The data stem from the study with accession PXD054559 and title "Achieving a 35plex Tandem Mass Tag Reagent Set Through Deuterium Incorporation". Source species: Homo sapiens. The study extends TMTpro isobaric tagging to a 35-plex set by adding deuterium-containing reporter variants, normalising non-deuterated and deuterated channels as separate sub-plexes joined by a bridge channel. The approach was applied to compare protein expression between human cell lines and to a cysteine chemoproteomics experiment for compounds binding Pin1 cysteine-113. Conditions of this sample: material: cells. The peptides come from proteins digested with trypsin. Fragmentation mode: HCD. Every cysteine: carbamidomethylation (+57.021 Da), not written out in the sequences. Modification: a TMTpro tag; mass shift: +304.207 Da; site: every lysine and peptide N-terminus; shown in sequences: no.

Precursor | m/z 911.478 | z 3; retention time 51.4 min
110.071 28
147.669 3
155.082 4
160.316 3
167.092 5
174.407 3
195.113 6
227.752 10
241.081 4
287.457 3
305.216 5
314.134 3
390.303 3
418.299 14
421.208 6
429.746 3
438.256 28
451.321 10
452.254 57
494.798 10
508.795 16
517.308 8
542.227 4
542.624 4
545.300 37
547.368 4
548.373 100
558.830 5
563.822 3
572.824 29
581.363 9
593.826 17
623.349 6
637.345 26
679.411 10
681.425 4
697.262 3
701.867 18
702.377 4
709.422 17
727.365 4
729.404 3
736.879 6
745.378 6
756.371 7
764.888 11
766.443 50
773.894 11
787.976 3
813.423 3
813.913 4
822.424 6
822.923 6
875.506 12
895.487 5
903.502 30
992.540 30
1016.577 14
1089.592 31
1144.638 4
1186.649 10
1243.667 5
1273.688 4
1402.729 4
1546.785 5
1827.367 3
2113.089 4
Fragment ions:
| m/z | ion |
|---|---|
| 548.373 | y2 |
| 452.254 | b5^2 |
| 766.443 | b4 |
| 545.300 | y7^2 |
| 1089.592 | y7 |
| 903.502 | b5 |
| 992.540 | y6 |
| 572.824 | b7^2 |
| 110.071 | imm. H |
| 637.345 | b8^2 |
| 701.867 | b9^2 |
| 709.422 | b3 |
| 593.826 | y8^2 |
| 508.795 | b6^2 |
| 1016.577 | b6 |
| 418.299 | b1 |
| 875.506 | a5 |
| 773.894 | b11^2 |
| 764.888 | b11-H2O^2 |
| 1186.649 | y8 |
| 679.411 | y3 |
| 451.321 | y1 |
| 581.363 | b2 |
| 195.113 | internal PP |
| 822.923 | b12^2 isotope |
| 745.378 | b10^2 |
| 736.879 | b10-NH3^2 |
| 822.424 | b12^2 |
| 421.208 | internal PPPE |
| 1243.667 | y9 |
| 895.487 | y5 |
| 305.216 | intact tag |
| 1546.785 | b11 |
| 1144.638 | b7 |
| 1402.729 | b9 |
| 155.082 | internal GP |
| 813.913 | b12-NH3^2 |
| 1273.688 | b8 |
| 681.425 | a3 |
| 542.227 | internal PPESM |
| 563.822 | b7-H2O^2 |
| 813.423 | b12-H2O^2 |
| 390.303 | a1 |
| 314.134 | internal PES |
Proposed peptide: LYQGHLQEESGPPPESMPK, probability 0.99
Modified residues: only the fixed ones; Formula: C109[13C]14H192N26[15N]4O37S; Calculated mass: 2731.4136 Da; Intensity explained: 84%; Cleavages seen: 17 of 18; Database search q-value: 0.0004; Order not shown by the fragments: E15-S16